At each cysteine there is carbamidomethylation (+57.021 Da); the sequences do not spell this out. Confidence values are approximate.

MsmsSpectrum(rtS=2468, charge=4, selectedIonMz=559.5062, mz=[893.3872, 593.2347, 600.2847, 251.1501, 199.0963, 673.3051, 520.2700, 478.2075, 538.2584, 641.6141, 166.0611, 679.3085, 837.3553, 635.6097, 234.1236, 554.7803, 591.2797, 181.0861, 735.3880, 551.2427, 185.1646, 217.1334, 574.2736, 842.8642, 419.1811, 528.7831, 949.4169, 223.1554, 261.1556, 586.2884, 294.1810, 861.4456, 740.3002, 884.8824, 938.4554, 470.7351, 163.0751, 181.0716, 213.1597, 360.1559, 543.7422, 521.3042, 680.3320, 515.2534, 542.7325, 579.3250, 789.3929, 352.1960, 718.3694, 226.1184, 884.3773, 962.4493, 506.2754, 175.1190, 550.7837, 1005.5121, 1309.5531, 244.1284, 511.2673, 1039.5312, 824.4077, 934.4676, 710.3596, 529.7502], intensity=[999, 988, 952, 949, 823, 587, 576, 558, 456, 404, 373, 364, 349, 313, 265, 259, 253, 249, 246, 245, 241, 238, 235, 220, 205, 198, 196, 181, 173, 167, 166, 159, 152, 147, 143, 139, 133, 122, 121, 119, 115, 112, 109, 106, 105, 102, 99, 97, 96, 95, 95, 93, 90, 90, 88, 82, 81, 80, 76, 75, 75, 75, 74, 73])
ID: [+43.0058]-RIHTGDRPYVCPFDGCNK
Conf.: good
Next best: nothing close
Chemical formula: C94H143N31O29S2
Monoisotopic mass: 2234.0109 Da
Mass error: -6.8 ppm
Taxon: Homo sapiens
Neutral mass: 2233.996 Da
Residues whose order the peaks leave open: G5-C11, G15-C16, N17-K18
Ion assignments:
y15^2: 893.3872
y5: 593.2347
y4: 478.2075
y16^3: 641.6141
y17^3: 679.3085
y7: 837.3553
y14^2: 842.8642
y7^2: 419.1811
y2: 261.1556
b7-H2O: 861.4456
y6: 740.3002
y15-NH3^2: 884.8824
int(PFD): 360.1559
int(IHT): 352.1960
y15-H2O^2: 884.3773
y2-NH3: 244.1284

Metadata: Taxon: Homo sapiens. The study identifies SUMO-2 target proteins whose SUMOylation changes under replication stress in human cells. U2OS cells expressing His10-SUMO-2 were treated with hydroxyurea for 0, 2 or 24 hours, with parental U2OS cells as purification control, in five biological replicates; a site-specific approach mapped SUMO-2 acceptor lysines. Sample details: strain: U2OS; treatment: untreated; time: 0 h; extract: His10-SUMO-2 conjugate purification (denaturing). Fragmented by HCD.